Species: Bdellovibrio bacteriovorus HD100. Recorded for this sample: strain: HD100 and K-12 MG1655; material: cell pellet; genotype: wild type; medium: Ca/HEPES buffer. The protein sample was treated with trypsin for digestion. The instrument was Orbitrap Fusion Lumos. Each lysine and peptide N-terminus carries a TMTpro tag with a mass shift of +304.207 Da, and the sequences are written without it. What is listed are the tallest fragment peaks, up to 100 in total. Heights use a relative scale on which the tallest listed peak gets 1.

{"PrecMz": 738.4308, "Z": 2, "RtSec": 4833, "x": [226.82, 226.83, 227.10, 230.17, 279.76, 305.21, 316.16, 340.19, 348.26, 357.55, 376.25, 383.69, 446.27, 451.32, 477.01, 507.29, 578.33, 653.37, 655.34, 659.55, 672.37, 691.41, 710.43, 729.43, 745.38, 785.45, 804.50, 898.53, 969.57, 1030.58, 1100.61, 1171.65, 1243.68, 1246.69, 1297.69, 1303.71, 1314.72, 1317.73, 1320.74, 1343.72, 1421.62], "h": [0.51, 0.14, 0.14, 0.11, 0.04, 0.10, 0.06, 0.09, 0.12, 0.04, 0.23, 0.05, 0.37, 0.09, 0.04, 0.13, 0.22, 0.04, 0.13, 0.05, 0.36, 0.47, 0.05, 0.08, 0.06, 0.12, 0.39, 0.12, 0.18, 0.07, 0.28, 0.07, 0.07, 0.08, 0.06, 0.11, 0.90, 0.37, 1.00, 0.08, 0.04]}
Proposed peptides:
1. AMALIPEIGTR: 99%
Calculated mass: 1474.8502 Da | Precursor error: -2.2 ppm | Matched intensity: 48% | Bonds covered: 6 of 10 | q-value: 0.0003 | Source protein: Pseudouridine synthase (rluD, Q6MGX8) | Protein positions: 9-19
Marked peaks: {"446.27": "y4", "672.37": "y6 +PE", "785.45": "y7 +I", "898.53": "y8 +L", "969.57": "y9 +A", "1100.61": "y10 +M", "376.25": "b1 +A", "507.29": "b2 +M", "578.33": "b3 +A", "691.41": "b4 +L", "804.50": "b5 +I", "1030.58": "b7 +PE", "316.16": "y3-NH3", "655.34": "y6-NH3", "348.26": "a1", "729.43": "precursor-H2O^2", "227.10": "PE internal", "340.19": "IPE internal", "305.21": "intact tag"}